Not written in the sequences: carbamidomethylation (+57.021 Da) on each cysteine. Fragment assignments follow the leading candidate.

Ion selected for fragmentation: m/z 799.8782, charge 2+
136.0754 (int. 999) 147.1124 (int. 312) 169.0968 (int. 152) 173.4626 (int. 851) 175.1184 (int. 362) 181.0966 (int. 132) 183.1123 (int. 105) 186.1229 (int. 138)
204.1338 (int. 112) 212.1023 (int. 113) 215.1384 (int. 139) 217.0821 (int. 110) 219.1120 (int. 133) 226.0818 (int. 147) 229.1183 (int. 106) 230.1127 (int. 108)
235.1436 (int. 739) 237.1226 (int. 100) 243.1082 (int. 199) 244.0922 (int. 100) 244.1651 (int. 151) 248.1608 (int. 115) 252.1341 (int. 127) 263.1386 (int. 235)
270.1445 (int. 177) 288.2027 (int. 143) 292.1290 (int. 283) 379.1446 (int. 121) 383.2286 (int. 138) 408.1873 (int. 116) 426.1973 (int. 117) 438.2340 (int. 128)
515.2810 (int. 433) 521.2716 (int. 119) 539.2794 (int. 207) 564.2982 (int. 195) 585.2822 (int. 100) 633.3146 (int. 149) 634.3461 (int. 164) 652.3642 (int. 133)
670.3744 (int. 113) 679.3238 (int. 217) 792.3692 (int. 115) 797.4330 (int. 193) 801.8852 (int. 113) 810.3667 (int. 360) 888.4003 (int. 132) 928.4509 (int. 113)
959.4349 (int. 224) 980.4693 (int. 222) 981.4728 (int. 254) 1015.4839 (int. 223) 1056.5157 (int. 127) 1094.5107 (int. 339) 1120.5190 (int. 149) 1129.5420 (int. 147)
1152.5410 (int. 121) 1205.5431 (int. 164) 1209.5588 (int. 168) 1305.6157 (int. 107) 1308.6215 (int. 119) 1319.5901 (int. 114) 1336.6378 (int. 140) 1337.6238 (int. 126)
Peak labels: y1 +K at 147.11, y2 +T at 248.16, y6 at 564.30, y7 +D at 679.32, y8 +M at 810.37, y10 +GL at 980.47, y11 +N at 1094.51, b2 +YV at 263.14, y12-NH3 at 1205.54, y13-NH3 at 1319.59, a2 at 235.14, imm Y at 136.08, y10+i at 981.47
Proposed sequence: YVNQNGLMDGTSATK - 99%
Chemical formula: C66H107N19O25S; Mass error: +0.8 ppm; Share of listed intensity explained: 34%; Bond coverage: 8 of 14

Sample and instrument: Digest: trypsin. MS instrument: Orbitrap Fusion | fragmentation: HCD.